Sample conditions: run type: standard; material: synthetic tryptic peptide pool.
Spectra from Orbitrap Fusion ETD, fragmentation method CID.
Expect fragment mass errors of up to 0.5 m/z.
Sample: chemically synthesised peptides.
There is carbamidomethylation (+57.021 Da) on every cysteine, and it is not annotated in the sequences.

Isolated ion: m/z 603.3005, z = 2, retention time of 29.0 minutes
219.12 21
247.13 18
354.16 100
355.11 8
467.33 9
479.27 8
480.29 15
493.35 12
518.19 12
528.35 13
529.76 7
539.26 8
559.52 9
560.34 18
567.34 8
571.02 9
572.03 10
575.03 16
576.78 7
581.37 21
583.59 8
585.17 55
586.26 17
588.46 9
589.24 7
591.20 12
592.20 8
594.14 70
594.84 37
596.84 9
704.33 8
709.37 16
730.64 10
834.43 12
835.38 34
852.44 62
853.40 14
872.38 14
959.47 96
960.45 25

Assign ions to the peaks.
  354.16 y3
  467.33 y4
  581.37 y5
  709.37 y6
  872.38 y7
  959.47 y8
  480.29 y8++
  529.76 y9++
  247.13 b2
  852.44 b7
  479.27 b4-H2O
  834.43 b7-H2O
  835.38 b7-NH3
  219.12 a2
  594.14 prec-H2O++
  355.11 y3 13C
  853.40 b7 13C
  960.45 y8 13C

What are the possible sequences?
FVSYQNIPTH (99%)

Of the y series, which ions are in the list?
y3, y4, y5, y6, y7, y8 and y9.